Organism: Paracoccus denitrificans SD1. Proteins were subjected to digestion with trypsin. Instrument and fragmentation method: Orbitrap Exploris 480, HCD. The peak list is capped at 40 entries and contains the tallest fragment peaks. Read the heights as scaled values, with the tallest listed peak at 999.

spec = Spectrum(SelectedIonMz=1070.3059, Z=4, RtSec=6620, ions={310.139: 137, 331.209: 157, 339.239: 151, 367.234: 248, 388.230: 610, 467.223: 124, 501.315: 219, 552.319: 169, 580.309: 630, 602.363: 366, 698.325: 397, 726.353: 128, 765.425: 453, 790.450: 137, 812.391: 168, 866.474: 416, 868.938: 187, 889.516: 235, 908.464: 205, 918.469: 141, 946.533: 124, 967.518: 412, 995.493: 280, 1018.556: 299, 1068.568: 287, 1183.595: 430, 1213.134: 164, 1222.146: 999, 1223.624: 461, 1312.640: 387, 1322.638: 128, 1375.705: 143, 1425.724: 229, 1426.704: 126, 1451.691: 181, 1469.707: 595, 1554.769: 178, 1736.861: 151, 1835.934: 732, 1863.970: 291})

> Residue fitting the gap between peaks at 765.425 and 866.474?
That is a gap of 101.049, so it matches threonine (T) (residue mass 101.048).

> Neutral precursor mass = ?
A neutral mass of 4277.194 Da follows from (m/z − 1.00728) × 4.

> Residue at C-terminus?
R = arginine.

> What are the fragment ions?
y3 +VGR 331.209, y4 +G 388.230, y5 +I 501.315, y6 +T 602.363, y7 +Y 765.425, y8 +T 866.474, y9 +T 967.518, y10 +T 1068.568, y11 +D 1183.595, y12 +E 1312.640, y13 +L 1425.724, y14 +E 1554.769, y17 +PLV 1863.970, y23++ 1222.146, b6 698.325, b8 +PI 908.464, b9 +S 995.493, b12 +PET 1322.638, b13 +F 1469.707, b15++ +PG 812.391, b16 +I 1736.861, b16++ 868.938, b17 +V 1835.934, b17++ 918.469, y23-H2O++ 1213.134, b13-H2O 1451.691, b13-H2O++ 726.353, int PGIV 367.234, int PPGTN 467.223, int PPGTNI 580.309

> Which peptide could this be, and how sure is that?
VENAHFPISPETFPGIVPPGTNIPLVELEDTTTYTIGVGR [99%]